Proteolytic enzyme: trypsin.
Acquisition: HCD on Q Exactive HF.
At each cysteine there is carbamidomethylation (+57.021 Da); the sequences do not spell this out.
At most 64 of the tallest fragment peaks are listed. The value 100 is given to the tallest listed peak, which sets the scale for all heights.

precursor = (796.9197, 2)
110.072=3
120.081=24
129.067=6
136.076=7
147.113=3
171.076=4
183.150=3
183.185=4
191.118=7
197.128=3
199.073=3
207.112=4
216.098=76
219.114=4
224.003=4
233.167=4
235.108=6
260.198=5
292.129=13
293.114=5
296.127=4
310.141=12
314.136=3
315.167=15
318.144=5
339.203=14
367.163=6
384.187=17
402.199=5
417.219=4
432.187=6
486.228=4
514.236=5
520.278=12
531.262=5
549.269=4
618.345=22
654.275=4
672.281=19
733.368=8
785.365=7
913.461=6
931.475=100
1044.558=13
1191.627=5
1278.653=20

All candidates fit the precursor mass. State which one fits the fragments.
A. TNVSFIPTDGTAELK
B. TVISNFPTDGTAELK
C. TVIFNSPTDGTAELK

TNVSFIPTDGTAELK, candidate A. Ion matches (b and y): 12 for A, 5 for B and 5 for C.

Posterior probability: 90%
Peaks accounted for: 147.113 y1 | 260.198 y2 | 618.345 y6 | 733.368 y7 | 931.475 y9 | 1044.558 y10 | 1191.627 y11 | 1278.653 y12 | 216.098 b2 | 315.167 b3 | 402.199 b4 | 549.269 b5 | 913.461 y9-18 | 199.073 b2-17 | 384.187 b4-18 | 531.262 b5-18 | 207.112 int. SF-28 | 235.108 int. SF | 296.127 int. PTD-18 | 314.136 int. PTD | 120.081 immonium F